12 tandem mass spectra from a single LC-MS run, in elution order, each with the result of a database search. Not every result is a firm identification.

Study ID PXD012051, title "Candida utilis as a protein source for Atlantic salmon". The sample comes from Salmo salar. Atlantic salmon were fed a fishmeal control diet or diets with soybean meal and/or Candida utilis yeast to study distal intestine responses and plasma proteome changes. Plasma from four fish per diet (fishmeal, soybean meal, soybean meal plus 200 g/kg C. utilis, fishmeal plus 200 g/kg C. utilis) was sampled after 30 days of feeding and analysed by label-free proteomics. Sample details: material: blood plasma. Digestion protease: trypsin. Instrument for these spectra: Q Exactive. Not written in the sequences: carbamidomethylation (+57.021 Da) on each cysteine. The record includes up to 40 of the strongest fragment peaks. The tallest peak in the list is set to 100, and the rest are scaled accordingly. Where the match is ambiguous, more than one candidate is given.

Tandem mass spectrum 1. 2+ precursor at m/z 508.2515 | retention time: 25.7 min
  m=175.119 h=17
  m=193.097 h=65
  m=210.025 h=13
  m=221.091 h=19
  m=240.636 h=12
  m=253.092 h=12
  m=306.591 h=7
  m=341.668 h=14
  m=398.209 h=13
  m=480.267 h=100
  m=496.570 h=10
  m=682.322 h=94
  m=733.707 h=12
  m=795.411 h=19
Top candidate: GYISDHAPR
Estimated probability: 98%
Modifications: none
Error: +0.2 ppm
Intensity explained: 90%
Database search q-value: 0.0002
Peptide ends: one end was not made by the enzyme
Assignments:
y1	175.119
y4	480.267
y4^2	240.636
y6	682.322
y6^2	341.668
y7	795.411
y7^2	398.209
b2	221.091
a2	193.097
int(DH)	253.092

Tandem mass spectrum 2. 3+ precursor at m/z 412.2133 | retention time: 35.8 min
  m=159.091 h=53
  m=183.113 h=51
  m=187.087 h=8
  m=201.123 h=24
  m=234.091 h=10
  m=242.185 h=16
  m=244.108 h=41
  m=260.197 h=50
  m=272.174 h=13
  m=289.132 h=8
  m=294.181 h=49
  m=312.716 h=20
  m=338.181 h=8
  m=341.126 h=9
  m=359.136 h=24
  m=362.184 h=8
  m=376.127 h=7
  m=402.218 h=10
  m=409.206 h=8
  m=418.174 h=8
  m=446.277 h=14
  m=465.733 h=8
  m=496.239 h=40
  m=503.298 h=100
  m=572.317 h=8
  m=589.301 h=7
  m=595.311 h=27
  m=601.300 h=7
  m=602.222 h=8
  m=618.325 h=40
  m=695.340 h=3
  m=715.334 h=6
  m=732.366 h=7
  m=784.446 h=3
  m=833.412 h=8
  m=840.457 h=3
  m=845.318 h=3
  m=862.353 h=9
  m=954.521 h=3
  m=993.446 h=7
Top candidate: LKCTNN[Deamidated]GWIK
Estimated probability: 99%
Modifications: deamidation on N6
Error: +0.4 ppm
Intensity explained: 54%
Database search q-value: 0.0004
Assignments:
y2	260.197
y3	446.277
y4	503.298
y5	618.325
y6	732.366
y7	833.412
y8	993.446
b2	242.185
b3	402.218
y5-NH3	601.300
y6-NH3	715.334
int(GW)	244.108
int(KC)	289.132
int(N[Deamidated]GW)	359.136
int(CTN)	376.127
Imm-W	159.091

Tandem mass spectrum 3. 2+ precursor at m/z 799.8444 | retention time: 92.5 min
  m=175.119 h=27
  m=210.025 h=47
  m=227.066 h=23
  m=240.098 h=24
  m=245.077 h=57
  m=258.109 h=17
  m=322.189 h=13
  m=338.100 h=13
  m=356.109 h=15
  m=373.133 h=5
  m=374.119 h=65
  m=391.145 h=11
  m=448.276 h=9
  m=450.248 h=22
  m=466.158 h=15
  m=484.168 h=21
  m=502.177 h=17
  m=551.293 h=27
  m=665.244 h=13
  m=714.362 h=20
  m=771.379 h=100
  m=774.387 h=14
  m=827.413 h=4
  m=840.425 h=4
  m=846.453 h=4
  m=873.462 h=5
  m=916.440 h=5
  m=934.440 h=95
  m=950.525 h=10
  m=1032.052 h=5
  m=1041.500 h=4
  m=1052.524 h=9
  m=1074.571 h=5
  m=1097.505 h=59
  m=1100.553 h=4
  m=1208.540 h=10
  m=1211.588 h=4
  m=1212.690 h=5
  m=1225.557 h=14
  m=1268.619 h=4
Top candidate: [Formyl]-SEEQYYGYTGAFR
Estimated probability: 75%
Other possibilities: S[Formyl]EEQYYGYTGAFR 10%
Assignments (best match):
y1	175.119
y2	322.189
y4	450.248
y5	551.293
y6	714.362
y7	771.379
y8	934.440
y9	1097.505
y10	1225.557
b2	245.077
b3	374.119
b4	502.177
b5	665.244
y8-H2O	916.440
y10-NH3	1208.540
b2-H2O	227.066
b3-H2O	356.109
b4-H2O	484.168
int(EQ-H2O)	240.098
int(EQ)	258.109

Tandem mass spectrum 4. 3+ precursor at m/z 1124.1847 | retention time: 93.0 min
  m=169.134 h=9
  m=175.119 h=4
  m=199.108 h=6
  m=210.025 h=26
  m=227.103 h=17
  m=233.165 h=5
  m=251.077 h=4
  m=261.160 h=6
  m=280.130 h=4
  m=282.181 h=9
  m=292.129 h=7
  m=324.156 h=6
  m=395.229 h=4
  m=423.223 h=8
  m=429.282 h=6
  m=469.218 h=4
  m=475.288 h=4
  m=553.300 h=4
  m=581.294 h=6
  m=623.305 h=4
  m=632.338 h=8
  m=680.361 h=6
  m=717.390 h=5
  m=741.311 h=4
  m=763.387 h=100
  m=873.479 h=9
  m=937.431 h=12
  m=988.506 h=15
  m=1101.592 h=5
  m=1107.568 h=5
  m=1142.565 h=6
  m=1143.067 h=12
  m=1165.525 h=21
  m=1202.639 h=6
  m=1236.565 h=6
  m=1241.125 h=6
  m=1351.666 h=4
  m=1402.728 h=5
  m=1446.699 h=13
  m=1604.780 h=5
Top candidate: unassigned

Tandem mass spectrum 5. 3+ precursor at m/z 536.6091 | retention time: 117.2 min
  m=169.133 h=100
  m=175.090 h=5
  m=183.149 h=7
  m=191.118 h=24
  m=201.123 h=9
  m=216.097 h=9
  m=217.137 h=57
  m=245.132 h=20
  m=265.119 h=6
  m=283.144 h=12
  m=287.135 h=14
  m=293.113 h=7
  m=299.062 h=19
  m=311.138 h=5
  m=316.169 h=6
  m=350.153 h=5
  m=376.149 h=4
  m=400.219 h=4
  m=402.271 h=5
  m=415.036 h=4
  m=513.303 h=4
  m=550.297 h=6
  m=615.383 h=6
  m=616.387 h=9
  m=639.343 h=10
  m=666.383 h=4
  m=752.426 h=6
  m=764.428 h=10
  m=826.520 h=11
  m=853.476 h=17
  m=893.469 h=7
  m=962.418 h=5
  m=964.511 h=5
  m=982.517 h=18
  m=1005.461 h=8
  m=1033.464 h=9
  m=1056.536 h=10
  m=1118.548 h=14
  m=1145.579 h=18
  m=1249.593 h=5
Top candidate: unassigned

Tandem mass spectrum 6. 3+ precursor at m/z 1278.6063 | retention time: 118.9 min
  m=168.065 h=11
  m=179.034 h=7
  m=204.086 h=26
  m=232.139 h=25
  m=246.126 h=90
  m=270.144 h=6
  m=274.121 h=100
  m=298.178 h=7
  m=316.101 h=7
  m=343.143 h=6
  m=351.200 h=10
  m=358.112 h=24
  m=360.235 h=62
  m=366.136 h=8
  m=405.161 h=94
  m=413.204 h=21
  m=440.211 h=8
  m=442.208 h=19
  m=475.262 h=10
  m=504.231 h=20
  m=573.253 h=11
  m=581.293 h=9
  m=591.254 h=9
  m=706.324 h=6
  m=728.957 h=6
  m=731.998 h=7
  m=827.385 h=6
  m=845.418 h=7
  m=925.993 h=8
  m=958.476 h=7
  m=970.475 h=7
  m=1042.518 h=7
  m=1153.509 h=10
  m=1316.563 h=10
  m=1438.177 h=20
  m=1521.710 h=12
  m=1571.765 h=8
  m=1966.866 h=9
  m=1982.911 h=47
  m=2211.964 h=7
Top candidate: CIMVSVTPAPSLDYTLTPLNDVQYSSCLCAN[Deamidated]GRK at M+2
Estimated probability: 90%
Modifications: deamidation on N31
Intensity explained: 68%
Assignments:
y3	360.235
y4	475.262
y6	706.324
y10	1153.509
y11	1316.563
y17	1982.911
y28^2	1571.765
b2	274.121
b3	405.161
b4	504.231
b5	591.254
b5-H2O	573.253
a2	246.126
int(TPA)	270.144
int(VTP)	298.178
int(PSLD)	413.204
int(PLND)	440.211
int(PAPSLD)	581.293

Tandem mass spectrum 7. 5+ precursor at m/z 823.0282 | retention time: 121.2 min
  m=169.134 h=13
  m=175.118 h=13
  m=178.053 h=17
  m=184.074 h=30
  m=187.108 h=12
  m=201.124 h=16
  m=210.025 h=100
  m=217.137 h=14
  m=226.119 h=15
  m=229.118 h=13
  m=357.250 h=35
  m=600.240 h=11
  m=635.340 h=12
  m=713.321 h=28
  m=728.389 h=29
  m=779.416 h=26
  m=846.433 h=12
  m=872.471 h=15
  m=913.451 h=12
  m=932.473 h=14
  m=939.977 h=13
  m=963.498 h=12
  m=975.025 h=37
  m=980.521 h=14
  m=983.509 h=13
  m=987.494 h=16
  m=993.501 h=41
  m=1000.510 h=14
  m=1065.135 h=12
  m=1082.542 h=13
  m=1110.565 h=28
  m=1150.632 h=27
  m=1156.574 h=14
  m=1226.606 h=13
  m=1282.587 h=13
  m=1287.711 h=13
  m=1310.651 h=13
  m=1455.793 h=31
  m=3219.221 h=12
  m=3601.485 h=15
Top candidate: GEHFELKATVFNYLSKCIMVSVTPAHSLDYTLTPLK at M+1
Estimated probability: 55%
Other possibilities: other 45%
Assignments:
y3	357.250
y10	1150.632
y11	1287.711
y13	1455.793
y13^2	728.389
b5	600.240
b6	713.321
b26^3	987.494
y11-H2O^2	635.340

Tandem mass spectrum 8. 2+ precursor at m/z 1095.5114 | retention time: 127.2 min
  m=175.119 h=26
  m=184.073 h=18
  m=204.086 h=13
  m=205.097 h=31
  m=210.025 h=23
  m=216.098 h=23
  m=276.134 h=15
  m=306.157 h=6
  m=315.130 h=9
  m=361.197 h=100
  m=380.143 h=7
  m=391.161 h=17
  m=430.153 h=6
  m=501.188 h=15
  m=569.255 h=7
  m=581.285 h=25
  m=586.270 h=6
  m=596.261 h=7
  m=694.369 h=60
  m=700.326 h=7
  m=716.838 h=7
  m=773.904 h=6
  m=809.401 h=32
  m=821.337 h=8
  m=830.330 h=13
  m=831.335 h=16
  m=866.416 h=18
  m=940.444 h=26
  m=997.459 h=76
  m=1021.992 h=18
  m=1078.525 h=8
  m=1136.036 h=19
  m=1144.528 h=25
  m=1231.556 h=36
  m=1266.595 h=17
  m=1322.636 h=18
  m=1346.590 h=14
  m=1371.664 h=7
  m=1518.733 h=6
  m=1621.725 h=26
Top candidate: AKTGGTGFGGDPFGMDLGAFMR
Estimated probability: 90%
Modifications: none
Error: +2.2 ppm
Intensity explained: 38%
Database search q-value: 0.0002
Peptide ends: one end was not made by the enzyme
Assignments:
y1	175.119
y2	306.157
y5	581.285
y6	694.369
y7	809.401
y8	940.444
y9	997.459
y10	1144.528
int(TGG)	216.098
int(GAF)	276.134

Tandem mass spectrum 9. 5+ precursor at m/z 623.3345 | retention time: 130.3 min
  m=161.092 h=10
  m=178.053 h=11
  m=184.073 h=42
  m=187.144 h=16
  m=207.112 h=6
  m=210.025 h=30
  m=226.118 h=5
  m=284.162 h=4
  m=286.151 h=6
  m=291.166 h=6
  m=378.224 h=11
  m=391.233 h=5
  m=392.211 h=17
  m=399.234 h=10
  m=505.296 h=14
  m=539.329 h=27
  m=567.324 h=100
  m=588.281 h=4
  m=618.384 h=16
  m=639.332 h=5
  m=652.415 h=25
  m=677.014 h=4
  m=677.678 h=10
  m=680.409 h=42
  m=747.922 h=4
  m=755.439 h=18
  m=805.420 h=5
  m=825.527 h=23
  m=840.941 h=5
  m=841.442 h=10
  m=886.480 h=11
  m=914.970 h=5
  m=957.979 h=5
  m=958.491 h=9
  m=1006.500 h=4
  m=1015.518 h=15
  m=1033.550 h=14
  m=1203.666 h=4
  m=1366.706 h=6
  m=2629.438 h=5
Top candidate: ERLPAITSTLNSFADKYGIFMHLITSGK at M+2
Estimated probability: 85%
Other possibilities: ERLPAITSTLN[Deamidated]SFADKYGIFMHLITSGK at M+1 15%
Modifications: none
Intensity explained: 66%
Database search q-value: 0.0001
Assignments (best match):
y3	291.166
y4	392.211
y5	505.296
y6	618.384
y7	755.439
y7^2	378.224
y8	886.480
y9	1033.550
y11	1203.666
y12	1366.706
y13^2	747.922
y14^2	805.420
y15^2	840.941
y17^2	957.979
y18^3	677.014
b2	286.151
b3	399.234
b5	567.324
b5^2	284.162
b6	680.409
b7^2	391.233
y18-NH3^2	1006.500
a5	539.329
a6	652.415
y15^2 isotope	841.442

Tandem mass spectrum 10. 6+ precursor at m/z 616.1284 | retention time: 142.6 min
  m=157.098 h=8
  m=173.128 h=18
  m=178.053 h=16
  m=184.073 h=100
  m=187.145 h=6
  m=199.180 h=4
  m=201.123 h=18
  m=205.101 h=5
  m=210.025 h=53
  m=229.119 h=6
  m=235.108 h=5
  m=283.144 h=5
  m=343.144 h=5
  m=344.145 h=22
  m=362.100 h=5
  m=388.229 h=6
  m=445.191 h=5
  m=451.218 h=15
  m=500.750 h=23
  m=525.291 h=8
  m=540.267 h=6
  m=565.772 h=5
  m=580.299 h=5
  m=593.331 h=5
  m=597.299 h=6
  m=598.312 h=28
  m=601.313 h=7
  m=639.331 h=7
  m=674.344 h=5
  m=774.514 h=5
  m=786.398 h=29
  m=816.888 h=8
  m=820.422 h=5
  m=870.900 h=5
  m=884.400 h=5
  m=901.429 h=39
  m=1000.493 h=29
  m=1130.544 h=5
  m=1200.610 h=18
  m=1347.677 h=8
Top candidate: MKQTVEAMQTILDDLTMDDYFSIVDFNHNVR at M+2
Estimated probability: 90%
Modifications: none
Intensity explained: 42%
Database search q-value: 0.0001
Assignments:
y3	388.229
y4	525.291
y5	639.331
y6	786.398
y7	901.429
y7^2	451.218
y8	1000.493
y8^2	500.750
y10	1200.610
y11	1347.677
y11^2	674.344
y14^2	870.900
y7-NH3	884.400
b10-H2O^2	565.772
int(LDD)	344.145
int(MDD)	362.100
int(DDLT)	445.191

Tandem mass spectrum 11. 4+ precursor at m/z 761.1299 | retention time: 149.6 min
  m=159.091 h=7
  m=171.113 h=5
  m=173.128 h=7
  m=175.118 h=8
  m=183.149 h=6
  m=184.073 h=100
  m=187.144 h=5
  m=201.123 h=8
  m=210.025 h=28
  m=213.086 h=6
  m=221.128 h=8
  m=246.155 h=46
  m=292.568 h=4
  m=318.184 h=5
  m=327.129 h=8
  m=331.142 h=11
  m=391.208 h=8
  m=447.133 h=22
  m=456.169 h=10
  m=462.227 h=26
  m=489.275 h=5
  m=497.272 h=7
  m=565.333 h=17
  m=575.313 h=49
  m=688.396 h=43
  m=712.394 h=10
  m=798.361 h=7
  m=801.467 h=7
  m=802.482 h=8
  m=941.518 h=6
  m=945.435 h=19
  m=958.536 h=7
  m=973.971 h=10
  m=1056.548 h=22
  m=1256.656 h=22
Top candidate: IGLSELFDSTNLCGLYPDNELLLTDAR at M+2
Estimated probability: 80%
Other possibilities: IGLSELFDSTN[Deamidated]LCGLYPDNELLLTDAR at M+1 10%
Assignments (best match):
y1	175.118
y2	246.155
y4	462.227
y5	575.313
y6	688.396
y7	801.467
y11	1256.656
b2	171.113
int(PDN)	327.129
int(LCG)	331.142
int(PDNE)	456.169

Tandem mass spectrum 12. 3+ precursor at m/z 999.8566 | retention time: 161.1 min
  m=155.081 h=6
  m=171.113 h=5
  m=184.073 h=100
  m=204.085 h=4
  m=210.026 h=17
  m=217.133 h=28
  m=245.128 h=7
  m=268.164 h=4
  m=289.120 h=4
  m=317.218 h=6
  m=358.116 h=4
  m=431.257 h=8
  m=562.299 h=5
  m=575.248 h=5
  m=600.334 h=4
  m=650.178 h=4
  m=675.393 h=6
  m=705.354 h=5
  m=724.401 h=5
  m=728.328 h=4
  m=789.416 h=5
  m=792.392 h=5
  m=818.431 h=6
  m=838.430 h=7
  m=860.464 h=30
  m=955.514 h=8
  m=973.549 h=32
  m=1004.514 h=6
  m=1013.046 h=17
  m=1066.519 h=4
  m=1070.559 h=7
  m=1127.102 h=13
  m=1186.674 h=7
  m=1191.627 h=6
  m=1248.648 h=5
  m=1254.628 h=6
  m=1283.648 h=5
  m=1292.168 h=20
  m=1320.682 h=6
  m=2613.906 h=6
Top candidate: LGPFSNELDN[Deamidated]PLREIDNVIGQLMNGLK
Estimated probability: 75%
Other possibilities: other 25%
Assignments:
y3	317.218
y4	431.257
y5	562.299
y6	675.393
y8	860.464
y9	973.549
y11	1186.674
y17^2	955.514
y18^2	1013.046
y19^2	1070.559
y20^2	1127.102
y21^2	1191.627
y22^2	1248.648
y23^2	1292.168
b2	171.113
b3	268.164
b14^2	792.392
y18-NH3^2	1004.514
y23-NH3^2	1283.648
b7-NH3	728.328
int(GP)	155.081
int(PF-CO)	217.133
int(PF)	245.128
int(PFSNE)	575.248
int(PLREID)	724.401